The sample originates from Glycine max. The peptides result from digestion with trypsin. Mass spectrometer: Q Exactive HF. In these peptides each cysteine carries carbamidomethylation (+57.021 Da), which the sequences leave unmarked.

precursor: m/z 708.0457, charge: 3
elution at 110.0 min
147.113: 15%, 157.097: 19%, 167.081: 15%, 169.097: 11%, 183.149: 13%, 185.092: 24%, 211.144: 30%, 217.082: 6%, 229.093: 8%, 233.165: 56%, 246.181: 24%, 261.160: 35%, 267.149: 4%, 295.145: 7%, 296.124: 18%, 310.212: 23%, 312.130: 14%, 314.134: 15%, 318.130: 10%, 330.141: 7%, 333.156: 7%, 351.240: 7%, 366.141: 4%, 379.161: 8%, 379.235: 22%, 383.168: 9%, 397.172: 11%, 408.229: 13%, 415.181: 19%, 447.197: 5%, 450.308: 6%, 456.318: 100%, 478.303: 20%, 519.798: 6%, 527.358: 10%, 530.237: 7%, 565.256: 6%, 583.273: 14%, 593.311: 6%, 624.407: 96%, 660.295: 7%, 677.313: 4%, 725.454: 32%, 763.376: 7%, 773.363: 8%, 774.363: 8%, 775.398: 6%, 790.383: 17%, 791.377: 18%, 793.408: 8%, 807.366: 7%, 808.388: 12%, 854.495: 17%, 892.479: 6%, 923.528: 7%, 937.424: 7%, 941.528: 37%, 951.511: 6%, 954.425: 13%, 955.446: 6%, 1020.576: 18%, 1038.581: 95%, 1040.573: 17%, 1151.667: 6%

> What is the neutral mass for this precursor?
The expression (m/z − 1.00728) × 3 evaluates to 2121.115 Da.

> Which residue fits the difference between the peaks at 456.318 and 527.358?
The two peaks differ by 71.040; this matches alanine (A), residue mass 71.037.

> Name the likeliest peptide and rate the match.
IFFANNTYLPSETPAPLVK
Posterior probability: 99%

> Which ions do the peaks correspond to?
147.11 y1+
157.10 internal PS-CO
167.08 internal PS-H2O
169.10 internal PA
183.15 internal LP-CO
185.09 internal PS
211.14 internal LP
217.08 internal SE
229.09 internal NN
233.17 a2+
246.18 y2+
261.16 b2+
267.15 internal FF-CO
295.15 internal FF
296.12 internal PSE-H2O
310.21 internal PLV
312.13 internal NNT-H2O
314.13 internal PSE
318.13 internal SET
330.14 internal NNT
333.16 internal FAN
379.16 internal NTY
379.24 internal PAPL
408.23 b3+
415.18 internal PSET
447.20 internal FANN
456.32 y4+
478.30 internal PAPLV
519.80 y10++
527.36 y5+
583.27 internal PSETPA
593.31 b5+
624.41 y6+
725.45 y7+
790.38 b7-H2O+
791.38 b7-NH3+
854.50 y8+
941.53 y9+
1020.58 y10-H2O+
1038.58 y10+
1151.67 y11+

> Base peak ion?
It is y4+ at m/z 456.318: the last 4 residues (PLVK), charge 1+.

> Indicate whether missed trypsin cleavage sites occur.
Zero.